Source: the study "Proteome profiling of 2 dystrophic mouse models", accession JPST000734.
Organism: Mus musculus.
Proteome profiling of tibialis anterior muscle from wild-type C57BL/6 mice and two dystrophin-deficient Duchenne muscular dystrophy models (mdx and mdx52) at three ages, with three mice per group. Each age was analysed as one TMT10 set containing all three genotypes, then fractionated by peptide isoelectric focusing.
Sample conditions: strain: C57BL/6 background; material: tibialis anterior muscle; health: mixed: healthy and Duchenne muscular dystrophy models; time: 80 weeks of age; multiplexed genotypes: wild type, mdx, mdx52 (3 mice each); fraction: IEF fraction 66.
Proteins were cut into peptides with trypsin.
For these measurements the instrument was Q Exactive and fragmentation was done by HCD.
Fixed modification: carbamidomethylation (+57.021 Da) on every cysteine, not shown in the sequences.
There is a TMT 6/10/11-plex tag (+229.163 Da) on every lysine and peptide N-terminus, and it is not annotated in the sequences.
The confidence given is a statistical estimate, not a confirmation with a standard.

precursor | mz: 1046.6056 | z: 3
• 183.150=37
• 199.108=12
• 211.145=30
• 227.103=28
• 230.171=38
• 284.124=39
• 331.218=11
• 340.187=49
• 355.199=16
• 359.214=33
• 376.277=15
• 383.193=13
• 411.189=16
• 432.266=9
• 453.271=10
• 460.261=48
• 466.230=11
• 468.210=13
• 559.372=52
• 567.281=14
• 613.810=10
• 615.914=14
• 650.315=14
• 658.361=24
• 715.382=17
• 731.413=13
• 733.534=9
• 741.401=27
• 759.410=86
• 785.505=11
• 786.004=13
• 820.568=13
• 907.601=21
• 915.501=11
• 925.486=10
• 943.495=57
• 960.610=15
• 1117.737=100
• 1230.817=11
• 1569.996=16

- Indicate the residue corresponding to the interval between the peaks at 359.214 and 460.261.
  Peak-to-peak difference 101.047; matches threonine (T), residue mass 101.048.

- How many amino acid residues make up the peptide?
  Residue count: 24.

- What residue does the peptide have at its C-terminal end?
  Lysine [K].

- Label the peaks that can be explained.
  m/z 376.277: y1+ +K
m/z 733.534: y2+ +K
m/z 820.568: y3+ +S
m/z 907.601: y4+ +S
m/z 1117.737: y6+ +PI
m/z 559.372: y6++
m/z 1230.817: y7+ +I
m/z 615.914: y7++
m/z 1569.996: y10+ +PLE
m/z 785.505: y10++
m/z 359.214: b1+ +E
m/z 460.261: b2+ +T
m/z 658.361: b4+ +PT
m/z 759.410: b5+ +T
m/z 943.495: b7+ +PS
m/z 741.401: b5-H2O+
m/z 925.486: b7-H2O+
m/z 331.218: a1+
m/z 432.266: a2+
m/z 731.413: a5+
m/z 915.501: a7+
m/z 183.150: int(PL-CO)
m/z 199.108: int(TP)
m/z 211.145: int(PL)
m/z 227.103: int(PE)
m/z 284.124: int(PEG)
m/z 340.187: int(PLE)
m/z 383.193: int(TPSP)
m/z 411.189: int(PSPE)
m/z 453.271: int(PLEI)
m/z 468.210: int(PSPEG)
m/z 567.281: int(PSPEGV)
m/z 230.171: tag ion
m/z 786.004: y10++ M+1

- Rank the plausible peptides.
  1) ETPTTPSPEGVTAAPLEIPISSKK - very high, 99%

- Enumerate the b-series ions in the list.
  b1, b2, b4, b5 and b7.

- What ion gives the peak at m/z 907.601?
  m/z 907.601 = y4+; the last 4 residues (SSKK), charge 1+.

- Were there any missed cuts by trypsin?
  1 found, after K23.